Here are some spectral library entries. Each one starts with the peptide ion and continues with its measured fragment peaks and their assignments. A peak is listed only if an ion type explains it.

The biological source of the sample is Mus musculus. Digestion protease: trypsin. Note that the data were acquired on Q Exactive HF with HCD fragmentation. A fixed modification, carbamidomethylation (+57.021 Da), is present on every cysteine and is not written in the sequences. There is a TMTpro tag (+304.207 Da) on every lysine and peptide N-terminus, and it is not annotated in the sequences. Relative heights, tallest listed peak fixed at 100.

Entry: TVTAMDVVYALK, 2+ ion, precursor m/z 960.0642
136.076 12 immonium Y
305.215 30 intact tag
378.267 13 a_1
406.262 62 b_1
451.320 100 y_1
477.336 11 a_2
487.320 9 b_2-H2O
505.331 43 b_2
564.405 42 y_2
588.368 11 b_3-H2O
606.378 39 b_3
635.441 28 y_3
649.420 6 a_4
659.405 8 b_4-H2O
677.415 37 b_4
798.505 22 y_4
808.456 10 b_5
897.572 7 y_5
898.574 8 y_5 13C
923.483 80 b_6
1022.553 39 b_7
1023.555 40 b_7 13C
1121.620 23 b_8
1122.623 26 b_8 13C
1284.681 10 b_9
1285.687 13 b_9 13C
Confidence: secure, 99%